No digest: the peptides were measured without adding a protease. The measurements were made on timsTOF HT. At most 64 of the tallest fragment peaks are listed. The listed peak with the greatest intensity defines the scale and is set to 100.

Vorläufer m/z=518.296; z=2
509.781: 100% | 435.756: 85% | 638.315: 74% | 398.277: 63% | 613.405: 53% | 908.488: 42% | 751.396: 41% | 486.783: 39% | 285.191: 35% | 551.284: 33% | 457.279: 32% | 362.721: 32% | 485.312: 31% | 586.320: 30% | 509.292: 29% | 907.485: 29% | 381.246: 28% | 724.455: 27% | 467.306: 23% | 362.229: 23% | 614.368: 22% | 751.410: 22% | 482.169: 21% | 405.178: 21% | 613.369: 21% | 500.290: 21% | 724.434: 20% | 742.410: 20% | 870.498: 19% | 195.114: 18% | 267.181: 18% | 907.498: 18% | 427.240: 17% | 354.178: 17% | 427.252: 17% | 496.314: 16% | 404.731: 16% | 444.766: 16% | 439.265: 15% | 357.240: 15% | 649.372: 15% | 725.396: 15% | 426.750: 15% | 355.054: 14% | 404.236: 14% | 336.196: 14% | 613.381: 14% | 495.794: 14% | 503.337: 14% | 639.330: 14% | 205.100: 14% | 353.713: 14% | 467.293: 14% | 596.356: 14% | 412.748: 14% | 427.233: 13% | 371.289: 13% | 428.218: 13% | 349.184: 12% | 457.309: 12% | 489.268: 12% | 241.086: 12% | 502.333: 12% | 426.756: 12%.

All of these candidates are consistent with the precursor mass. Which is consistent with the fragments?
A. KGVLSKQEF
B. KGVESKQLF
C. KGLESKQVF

Choice A, KGVLSKQEF. Matched b and y ions: 10 for A, 5 for B and 3 for C.

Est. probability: 99%
Annotated peaks:
509.781,prec-NH3^2
435.756,b8^2
638.315,y5
398.277,b4
613.405,b6
751.396,y6
285.191,b3
551.284,y4
457.279,int(LSKQ)
362.721,b7-NH3^2
485.312,b5
509.292,prec-H2O^2
907.485,y8
381.246,b4-NH3
362.229,b7-H2O^2
405.178,y3-H2O
724.434,b7-NH3
870.498,b8
267.181,b3-H2O
427.240,b8-NH3^2
426.750,b8-H2O^2
467.293,b5-H2O